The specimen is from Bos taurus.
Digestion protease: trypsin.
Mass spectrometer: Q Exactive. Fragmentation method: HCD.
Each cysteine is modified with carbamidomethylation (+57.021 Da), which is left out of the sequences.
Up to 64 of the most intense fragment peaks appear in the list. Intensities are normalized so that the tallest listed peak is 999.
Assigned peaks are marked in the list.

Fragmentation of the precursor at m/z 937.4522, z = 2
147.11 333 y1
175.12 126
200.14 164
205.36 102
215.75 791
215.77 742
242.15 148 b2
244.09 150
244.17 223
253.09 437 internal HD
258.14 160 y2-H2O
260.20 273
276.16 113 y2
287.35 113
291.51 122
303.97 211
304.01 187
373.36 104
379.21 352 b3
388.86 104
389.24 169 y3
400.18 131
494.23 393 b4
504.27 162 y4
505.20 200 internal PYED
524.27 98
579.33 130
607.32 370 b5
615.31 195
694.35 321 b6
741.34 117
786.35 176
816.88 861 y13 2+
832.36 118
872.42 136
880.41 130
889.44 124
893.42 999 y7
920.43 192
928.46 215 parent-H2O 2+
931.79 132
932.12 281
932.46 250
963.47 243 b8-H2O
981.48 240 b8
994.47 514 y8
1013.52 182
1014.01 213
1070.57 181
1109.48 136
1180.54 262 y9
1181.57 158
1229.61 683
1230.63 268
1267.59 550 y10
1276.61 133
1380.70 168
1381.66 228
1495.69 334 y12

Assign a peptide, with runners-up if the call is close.
LQHDLSWTPYEDIEK [99%]